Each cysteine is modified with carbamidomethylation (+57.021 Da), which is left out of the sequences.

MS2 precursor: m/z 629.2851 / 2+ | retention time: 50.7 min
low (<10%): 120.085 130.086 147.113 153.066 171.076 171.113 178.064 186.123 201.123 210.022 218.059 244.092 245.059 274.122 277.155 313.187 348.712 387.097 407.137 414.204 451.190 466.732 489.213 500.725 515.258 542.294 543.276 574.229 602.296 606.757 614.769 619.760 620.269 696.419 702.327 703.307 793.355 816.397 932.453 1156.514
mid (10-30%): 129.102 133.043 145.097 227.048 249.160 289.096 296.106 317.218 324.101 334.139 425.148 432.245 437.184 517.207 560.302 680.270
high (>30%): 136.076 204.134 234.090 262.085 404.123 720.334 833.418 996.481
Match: TCYICQDLGK
Assignment confidence: 99%
Alternatives: none
Mods: only the fixed ones
Intensity explained: 80%
Bonds covered: 9 of 9
Protein match: Protein AF-17-like isoform X1 (LOC113495707, A0A7E5VPY5)
Position in protein: 119-128
Neutral mass: 1256.556 Da
Ion assignments:
y1-H2O 129.102
y1-NH3 130.086
immonium C(cam) 133.043
immonium Y 136.076
y1 147.113
int(LG) 171.113
y2-H2O 186.123
y2 204.134
a2 234.090
int(QD) 244.092
int(YI-CO) 249.160
b2 262.085
int(IC) 274.122
int(YI) 277.155
int(CQ) 289.096
int(CY-CO) 296.106
y3 317.218
int(CY) 324.101
int(CQD) 404.123
b3-H2O 407.137
b3 425.148
y4 432.245
int(CYI) 437.184
int(ICQD) 517.207
y5-H2O 542.294
y5-NH3 543.276
y5 560.302
y6-H2O 702.327
y6-NH3 703.307
y6 720.334
y7-NH3 816.397
y7 833.418
y8 996.481
y9 1156.514

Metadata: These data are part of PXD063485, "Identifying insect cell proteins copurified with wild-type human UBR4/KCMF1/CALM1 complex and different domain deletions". The biological source of the sample is Trichoplusia ni. Experimental condition: strain: High Five cells; material: purified recombinant human UBR4/KCMF1/CALM1 complex with copurified insect proteins; extract: HisTrap affinity and size-exclusion purification. Digested with trypsin. The spectra come from Orbitrap Exploris 480, and fragmentation was by HCD.